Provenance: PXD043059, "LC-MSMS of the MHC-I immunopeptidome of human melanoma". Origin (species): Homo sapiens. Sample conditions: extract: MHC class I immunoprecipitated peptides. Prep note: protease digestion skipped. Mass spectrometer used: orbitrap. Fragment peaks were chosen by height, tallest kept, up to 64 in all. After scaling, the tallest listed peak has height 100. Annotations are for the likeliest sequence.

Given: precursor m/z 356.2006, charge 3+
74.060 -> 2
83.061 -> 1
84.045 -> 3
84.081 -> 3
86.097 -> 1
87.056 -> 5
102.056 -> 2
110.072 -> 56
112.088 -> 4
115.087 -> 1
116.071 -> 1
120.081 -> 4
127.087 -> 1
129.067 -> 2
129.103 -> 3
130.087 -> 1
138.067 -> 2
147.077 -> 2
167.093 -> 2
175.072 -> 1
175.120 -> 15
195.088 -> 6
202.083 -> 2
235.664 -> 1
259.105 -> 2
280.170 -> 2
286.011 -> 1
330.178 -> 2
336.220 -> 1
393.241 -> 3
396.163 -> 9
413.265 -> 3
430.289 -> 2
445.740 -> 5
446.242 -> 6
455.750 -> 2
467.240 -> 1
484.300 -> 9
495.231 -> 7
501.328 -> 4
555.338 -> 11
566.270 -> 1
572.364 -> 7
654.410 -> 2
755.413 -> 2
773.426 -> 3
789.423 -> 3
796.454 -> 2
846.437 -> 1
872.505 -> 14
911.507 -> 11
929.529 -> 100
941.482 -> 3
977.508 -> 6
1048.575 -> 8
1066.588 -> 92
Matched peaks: 175.120: y1 | 430.289: y3 | 501.328: y4 | 572.364: y5 | 336.220: y6++ | 393.241: y7++ | 872.505: y8 | 929.529: y9 | 195.088: b2 | 396.163: b4 | 495.231: b5 | 566.270: b6 | 413.265: y3-NH3 | 484.300: y4-NH3 | 555.338: y5-NH3 | 654.410: y6-NH3 | 167.093: a2 | 467.240: a5 | 1066.588: parent | 202.083: int SN | 259.105: int GSN | 87.056: immonium N | 110.072: immonium H | 112.088: immonium R-NH3
Rank 1: HGSNVAAVRR
Confidence: 99%
Modifications: none
Intensity explained: 80%
Bonds covered: 8 of 9
From protein: Neuralized-like protein 4 (NEURL4, Q96JN8)
Position in protein: 1421-1430
Taxon: Homo sapiens
Observed mass: 1065.580 Da